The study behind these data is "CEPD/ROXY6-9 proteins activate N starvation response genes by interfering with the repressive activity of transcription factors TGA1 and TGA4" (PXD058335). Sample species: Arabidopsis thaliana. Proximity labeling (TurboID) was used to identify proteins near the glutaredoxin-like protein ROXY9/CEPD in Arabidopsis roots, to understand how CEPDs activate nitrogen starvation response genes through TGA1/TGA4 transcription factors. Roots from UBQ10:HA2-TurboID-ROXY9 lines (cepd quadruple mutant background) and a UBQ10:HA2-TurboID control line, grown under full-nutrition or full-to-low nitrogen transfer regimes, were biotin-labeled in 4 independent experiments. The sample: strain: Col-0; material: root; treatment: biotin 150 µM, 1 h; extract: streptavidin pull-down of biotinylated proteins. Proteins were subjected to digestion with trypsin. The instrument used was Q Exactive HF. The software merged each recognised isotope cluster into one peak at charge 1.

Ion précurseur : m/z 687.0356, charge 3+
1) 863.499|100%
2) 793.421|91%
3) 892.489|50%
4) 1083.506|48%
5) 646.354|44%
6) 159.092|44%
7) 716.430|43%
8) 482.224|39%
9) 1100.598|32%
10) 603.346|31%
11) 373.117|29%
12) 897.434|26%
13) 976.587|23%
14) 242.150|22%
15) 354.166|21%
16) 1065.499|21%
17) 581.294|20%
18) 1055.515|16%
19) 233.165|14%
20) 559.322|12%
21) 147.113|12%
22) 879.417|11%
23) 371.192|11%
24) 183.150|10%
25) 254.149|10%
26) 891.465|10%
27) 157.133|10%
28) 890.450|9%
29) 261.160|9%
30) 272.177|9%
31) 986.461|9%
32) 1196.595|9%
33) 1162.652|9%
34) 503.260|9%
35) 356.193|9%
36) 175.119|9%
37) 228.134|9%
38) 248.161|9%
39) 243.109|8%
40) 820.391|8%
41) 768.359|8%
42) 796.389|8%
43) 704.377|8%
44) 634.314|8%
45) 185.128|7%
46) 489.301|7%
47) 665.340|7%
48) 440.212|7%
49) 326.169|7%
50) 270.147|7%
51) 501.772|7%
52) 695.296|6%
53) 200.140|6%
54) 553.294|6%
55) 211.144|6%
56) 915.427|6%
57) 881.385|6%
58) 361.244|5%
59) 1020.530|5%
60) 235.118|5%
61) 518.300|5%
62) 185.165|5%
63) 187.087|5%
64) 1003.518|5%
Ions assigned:
- y1, 147.113
- y2, 248.161
- y3, 361.244
- y4, 489.301
- y5, 603.346
- y6, 716.430
- y7, 863.499
- y8, 976.587
- y9, 1162.652
- b2, 185.128
- b5, 518.300
- b6, 665.340
- b7, 796.389
- b8, 897.434
- b9, 1083.506
- b10, 1196.595
- b8-H2O, 879.417
- b8-H2O²⁺, 440.212
- b9-H2O, 1065.499
- a2, 157.133
- a9, 1055.515
- internal LN-CO, 200.140
- internal LN, 228.134
- internal IF-CO, 233.165
- internal PH, 235.118
- internal QI, 242.150
- internal NQ, 243.109
- internal IF, 261.160
- internal LNQ, 356.193
- internal FLNQ, 503.260
- Imm-W, 159.092
Peptide: IAPHVM(+15.99)MTWIFLNQITK
Assignment confidence: highly likely, 90%
Competing matches: IAPHVMM(+15.99)TWIFLNQITK - less likely, 5%
Calculated mass: 2058.0795 Da
Mass error: +2.7 ppm
Matched intensity: 52%
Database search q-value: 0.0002
Precursor neutral mass: 2058.085 Da
Residues whose order the peaks leave open: I1-A2, P3-V5